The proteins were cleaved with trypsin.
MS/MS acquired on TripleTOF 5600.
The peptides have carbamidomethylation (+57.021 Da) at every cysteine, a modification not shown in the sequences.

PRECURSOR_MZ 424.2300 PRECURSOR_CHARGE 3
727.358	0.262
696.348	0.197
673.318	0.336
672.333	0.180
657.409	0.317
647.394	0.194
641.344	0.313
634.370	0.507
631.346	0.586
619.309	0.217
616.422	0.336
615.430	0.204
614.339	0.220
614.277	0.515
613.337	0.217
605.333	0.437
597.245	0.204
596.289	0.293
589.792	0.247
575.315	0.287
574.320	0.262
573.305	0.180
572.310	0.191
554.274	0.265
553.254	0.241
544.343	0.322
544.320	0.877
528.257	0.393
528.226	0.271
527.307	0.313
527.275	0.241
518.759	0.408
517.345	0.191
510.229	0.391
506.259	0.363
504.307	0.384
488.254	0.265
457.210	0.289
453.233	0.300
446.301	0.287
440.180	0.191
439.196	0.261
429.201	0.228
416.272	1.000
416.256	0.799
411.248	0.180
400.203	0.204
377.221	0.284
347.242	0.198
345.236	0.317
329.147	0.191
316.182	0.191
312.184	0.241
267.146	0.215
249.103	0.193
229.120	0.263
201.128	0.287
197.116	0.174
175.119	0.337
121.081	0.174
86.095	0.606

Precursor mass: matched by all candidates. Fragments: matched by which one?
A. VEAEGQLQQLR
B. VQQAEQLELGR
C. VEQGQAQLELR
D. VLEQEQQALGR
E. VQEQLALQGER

Option: A; peptide: VEAEGQLQQLR. Matched b and y ions stand at 8 for A, 1 for B, 2 for C, 4 for D and 1 for E.

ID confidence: 99%
Fragment ions:
- y1, 175.12
- y3, 416.26
- y4, 544.32
- y5, 657.41
- b2, 229.12
- b4, 429.20
- b6, 614.28
- b7, 727.36
- b6-17, 597.25
- imm. L/I, 86.10